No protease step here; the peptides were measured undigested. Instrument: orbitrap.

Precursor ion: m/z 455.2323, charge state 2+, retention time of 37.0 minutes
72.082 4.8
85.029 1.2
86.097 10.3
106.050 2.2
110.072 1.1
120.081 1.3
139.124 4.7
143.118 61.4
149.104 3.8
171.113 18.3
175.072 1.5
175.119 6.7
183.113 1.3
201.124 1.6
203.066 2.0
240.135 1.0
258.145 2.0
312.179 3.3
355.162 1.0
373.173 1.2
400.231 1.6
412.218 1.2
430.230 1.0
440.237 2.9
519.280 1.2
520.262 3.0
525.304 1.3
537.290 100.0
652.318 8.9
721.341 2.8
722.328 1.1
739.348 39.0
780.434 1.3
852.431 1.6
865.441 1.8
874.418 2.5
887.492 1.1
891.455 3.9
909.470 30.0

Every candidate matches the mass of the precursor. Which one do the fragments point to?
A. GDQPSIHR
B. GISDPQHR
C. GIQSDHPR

B
b and y ions matched in the spectrum: 3 for A, 10 for B and 4 for C.

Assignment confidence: firm, 99%
Labelled peaks:
  86.097 immonium L/I
  110.072 immonium H
  143.118 a2
  171.113 b2
  175.072 internal SD-CO
  175.119 y1
  183.113 internal IS-H2O
  201.124 internal IS
  203.066 internal SD
  240.135 b3-H2O
  258.145 b3
  312.179 y2
  355.162 b4-H2O
  373.173 b4
  440.237 y3
  519.280 y4-H2O
  520.262 y4-NH3
  537.290 y4
  652.318 y5
  721.341 y6-H2O
  722.328 y6-NH3
  739.348 y6
  852.431 y7